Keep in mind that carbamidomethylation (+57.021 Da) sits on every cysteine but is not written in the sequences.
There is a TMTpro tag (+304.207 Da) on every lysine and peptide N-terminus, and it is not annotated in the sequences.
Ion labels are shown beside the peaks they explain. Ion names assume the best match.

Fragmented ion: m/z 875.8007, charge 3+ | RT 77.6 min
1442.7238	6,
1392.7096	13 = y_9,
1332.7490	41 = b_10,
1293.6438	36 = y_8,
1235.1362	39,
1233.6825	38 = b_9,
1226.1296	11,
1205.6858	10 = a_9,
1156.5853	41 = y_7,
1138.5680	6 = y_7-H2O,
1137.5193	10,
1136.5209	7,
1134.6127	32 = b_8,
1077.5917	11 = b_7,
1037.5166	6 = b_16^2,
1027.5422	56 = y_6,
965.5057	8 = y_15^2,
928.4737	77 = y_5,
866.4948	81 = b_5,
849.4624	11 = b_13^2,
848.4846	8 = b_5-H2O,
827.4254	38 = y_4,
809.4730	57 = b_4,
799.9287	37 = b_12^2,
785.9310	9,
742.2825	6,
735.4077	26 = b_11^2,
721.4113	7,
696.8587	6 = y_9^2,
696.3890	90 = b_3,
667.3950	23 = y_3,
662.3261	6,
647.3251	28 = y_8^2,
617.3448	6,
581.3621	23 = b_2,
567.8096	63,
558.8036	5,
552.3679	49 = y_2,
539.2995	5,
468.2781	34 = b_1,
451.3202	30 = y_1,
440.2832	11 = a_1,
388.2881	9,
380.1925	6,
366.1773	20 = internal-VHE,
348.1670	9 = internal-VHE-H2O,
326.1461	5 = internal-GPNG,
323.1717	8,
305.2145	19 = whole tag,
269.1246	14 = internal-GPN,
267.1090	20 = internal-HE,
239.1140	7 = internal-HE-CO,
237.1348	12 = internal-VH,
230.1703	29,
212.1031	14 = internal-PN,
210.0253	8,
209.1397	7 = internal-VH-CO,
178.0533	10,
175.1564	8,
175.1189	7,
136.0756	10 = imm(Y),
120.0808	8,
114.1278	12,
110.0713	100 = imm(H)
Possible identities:
1) YIDLGPNGVVHEVTCDTK, probability 99%
Precursor mass error: +1.4 ppm
Share of listed intensity explained: 80%
Bonds covered: 16 of 17
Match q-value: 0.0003
Measured neutral mass: 2624.380 Da
Stretches of unproven order: P6-N7

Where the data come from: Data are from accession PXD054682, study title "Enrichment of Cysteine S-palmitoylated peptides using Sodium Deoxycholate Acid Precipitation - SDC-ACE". Species listed for the study: Acyrthosiphon pisum and Mus musculus. Carbonate membrane enrichment, NEM blocking of free cysteines, Lys-C/trypsin digestion, TMTpro labelling, SDC acid precipitation, DTT de-palmitoylation and iodoacetamide alkylation, high-pH RP fractionation into 20 fractions; nanoLC C18, Orbitrap Exploris 480, HCD. Conditions of this sample: material: tissue membrane protein fraction (pooled TMT mix of six tissues); tmt channels: kidney, heart, brain, liver, brown adipose tissue, white adipose tissue (2 replicates each), tissue mixture; extract: SDC-ACE enriched de-palmitoylated peptides; method: TMTpro labelling, high pH RP fractionation, Orbitrap Exploris 480, HCD; fraction: high pH fraction 05. The digest was prepared with trypsin. Precursor fragmentation: HCD.